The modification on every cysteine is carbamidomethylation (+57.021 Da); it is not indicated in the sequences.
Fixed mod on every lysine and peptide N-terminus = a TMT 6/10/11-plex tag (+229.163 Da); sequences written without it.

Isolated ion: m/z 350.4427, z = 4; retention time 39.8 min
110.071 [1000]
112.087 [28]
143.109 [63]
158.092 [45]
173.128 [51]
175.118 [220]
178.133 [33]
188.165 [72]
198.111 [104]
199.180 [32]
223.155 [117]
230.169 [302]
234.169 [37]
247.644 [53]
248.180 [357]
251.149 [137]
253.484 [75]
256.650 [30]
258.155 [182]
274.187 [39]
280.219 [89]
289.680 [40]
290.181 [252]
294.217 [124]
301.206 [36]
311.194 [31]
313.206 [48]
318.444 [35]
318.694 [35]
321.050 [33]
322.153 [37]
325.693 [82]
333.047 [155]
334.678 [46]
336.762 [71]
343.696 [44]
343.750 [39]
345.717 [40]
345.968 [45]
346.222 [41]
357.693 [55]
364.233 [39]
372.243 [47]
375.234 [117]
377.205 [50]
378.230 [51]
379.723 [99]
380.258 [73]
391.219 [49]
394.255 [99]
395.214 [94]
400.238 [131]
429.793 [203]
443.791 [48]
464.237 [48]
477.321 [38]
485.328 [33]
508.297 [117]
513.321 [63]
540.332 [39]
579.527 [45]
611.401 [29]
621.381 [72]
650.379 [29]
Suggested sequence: M[+15.9949]SIHLIHM[+15.9949]R
Match confidence: 95%
Next best: nothing close
Modifications: oxidation on M1 and oxidation on M8
Theoretical neutral mass: 1397.7475 Da
Mass error: -4.1 ppm
Share of listed intensity explained: 43%
Order not fixed by the main ion series: I3-H4, L5-H7
Fragment ions:
- 110.07: immonium H
- 230.17: intact tag
- 175.12: y1
- 258.16: y2-CH4SO
- 400.24: b2-CH4SO
- 508.30: y4-CH4SO
- 395.21: y3-CH4SO
- 621.38: y5-CH4SO
- 513.32: b3-CH4SO
- 357.69: b4^2
- 377.21: b1
- 464.24: b2
- 334.68: y5-NH3^2
- 158.09: y1-NH3
- 364.23: internal IHL
- 322.15: y2
- 650.38: b4-CH4SO
- 112.09: immonium R-NH3

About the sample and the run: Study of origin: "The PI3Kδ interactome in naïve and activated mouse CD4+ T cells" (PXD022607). The specimen is from Mus musculus. Conditions of this sample: material: CD4+ T cell blasts; extract: streptavidin affinity purification; mixed: p110δ-AviTag vs control pull-down, unstimulated vs TCR-stimulated. Proteolysis was carried out with trypsin. Spectra were acquired by HCD fragmentation; the instrument was Q Exactive Plus.